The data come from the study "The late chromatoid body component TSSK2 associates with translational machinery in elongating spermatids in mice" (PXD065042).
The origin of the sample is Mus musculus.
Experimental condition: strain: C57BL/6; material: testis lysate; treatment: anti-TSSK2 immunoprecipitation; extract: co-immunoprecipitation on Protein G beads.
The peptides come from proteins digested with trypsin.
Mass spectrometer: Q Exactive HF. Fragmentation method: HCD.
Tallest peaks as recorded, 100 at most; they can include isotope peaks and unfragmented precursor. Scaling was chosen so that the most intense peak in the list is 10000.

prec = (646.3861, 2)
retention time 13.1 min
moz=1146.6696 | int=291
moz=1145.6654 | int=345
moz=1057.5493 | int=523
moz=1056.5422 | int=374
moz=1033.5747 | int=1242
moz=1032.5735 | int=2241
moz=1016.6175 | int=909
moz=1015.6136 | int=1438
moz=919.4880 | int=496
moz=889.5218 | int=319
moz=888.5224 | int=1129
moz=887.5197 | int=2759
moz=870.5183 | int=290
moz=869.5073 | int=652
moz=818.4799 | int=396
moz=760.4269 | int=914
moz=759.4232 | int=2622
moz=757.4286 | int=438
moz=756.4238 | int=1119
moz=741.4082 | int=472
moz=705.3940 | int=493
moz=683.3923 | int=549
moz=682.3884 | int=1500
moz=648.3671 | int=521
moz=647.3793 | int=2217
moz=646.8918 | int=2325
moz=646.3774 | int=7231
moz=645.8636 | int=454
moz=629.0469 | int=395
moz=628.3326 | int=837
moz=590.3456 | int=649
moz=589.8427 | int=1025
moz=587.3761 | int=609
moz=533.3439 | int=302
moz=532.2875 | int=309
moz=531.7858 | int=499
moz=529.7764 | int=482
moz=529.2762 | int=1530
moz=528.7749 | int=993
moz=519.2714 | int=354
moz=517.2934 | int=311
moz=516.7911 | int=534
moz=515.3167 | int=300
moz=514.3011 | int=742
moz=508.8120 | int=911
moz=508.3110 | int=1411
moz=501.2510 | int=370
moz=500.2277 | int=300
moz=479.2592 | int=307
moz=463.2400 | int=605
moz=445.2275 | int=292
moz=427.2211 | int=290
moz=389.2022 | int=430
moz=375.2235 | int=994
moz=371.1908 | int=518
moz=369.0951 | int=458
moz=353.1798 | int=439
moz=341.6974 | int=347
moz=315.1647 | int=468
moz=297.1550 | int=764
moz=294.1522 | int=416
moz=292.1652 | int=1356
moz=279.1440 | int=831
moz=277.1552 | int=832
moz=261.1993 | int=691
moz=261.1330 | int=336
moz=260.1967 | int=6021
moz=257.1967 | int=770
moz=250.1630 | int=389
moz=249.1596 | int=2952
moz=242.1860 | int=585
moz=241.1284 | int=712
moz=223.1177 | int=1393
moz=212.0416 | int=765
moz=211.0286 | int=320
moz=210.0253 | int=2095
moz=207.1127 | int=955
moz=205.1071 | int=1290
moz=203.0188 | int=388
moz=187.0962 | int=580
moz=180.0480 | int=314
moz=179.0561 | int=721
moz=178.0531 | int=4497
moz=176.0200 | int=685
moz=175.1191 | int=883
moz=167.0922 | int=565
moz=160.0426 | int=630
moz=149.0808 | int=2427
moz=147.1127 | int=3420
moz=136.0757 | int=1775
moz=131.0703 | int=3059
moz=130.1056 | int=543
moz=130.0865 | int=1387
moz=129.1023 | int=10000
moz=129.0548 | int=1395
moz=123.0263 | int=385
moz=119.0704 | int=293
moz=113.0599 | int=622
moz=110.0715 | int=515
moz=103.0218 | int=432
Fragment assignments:
| m/z | ion |
|---|---|
| 147.1127 | y1 +K |
| 260.1967 | y2 +I |
| 375.2235 | y3 +D |
| 587.3761 | y5 +IV |
| 759.4232 | y7 +GD |
| 887.5197 | y8 +K |
| 1015.6136 | y9 +K |
| 508.3110 | y9²⁺ |
| 589.8427 | y10²⁺ +Y |
| 277.1552 | b2 +IY |
| 533.3439 | b4 +KK |
| 705.3940 | b6 +GD |
| 818.4799 | b7 +I |
| 1032.5735 | b9 +VD |
| 516.7911 | b9²⁺ |
| 1145.6654 | b10 +I |
| 129.1023 | y1-H2O |
| 130.0865 | y1-NH3 |
| 242.1860 | y2-H2O |
| 741.4082 | y7-H2O |
| 869.5073 | y8-H2O |
| 249.1596 | a2 |
| 136.0757 | immonium Y |
| 130.1056 | y1-H2O iso1 |
| 250.1630 | a2 iso1 |
| 261.1993 | y2 iso1 |
| 508.8120 | y9²⁺ iso1 |
| 517.2934 | b9²⁺ iso1 |
| 590.3456 | y10²⁺ iso1 |
| 760.4269 | y7 iso1 |
| 870.5183 | y8-H2O iso1 |
| 888.5224 | y8 iso1 |
| 889.5218 | y8 iso2 |
| 1016.6175 | y9 iso1 |
| 1033.5747 | b9 iso1 |
| 1146.6696 | b10 iso1 |
What it could be: {"IYKKGDIVDIK": "99%"}
PTMs: none; Calculated mass: 1290.7547 Da; Mass error: +2.3 ppm; Intensity explained: 47%; Bond coverage: 9 of 10; Source protein: Large ribosomal subunit protein eL21 (Rpl21, O09167); Protein positions: 33-43